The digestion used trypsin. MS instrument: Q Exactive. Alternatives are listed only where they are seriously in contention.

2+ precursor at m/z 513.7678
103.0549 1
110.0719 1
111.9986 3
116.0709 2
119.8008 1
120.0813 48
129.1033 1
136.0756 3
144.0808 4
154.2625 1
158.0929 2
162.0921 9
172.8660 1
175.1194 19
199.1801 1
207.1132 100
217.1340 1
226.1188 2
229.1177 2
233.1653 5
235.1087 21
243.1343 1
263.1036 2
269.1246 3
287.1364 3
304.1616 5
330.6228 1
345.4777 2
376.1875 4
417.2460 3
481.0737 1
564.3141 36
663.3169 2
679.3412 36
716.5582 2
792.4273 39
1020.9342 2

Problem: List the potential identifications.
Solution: {"SFLDFLER": "99%"}

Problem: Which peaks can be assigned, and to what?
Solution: 175.1194 is y1; 304.1616 is y2; 417.2460 is y3; 564.3141 is y4; 679.3412 is y5; 792.4273 is y6; 235.1087 is b2; 158.0929 is y1-NH3; 287.1364 is y2-NH3; 207.1132 is a2; 229.1177 is int LD; 243.1343 is int LE; 263.1036 is int DF; 376.1875 is int FLD; 120.0813 is imm F

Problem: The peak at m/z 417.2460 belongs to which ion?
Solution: The signal at m/z 417.2460 corresponds to y3, namely the last 3 residues (LER), charge 1+.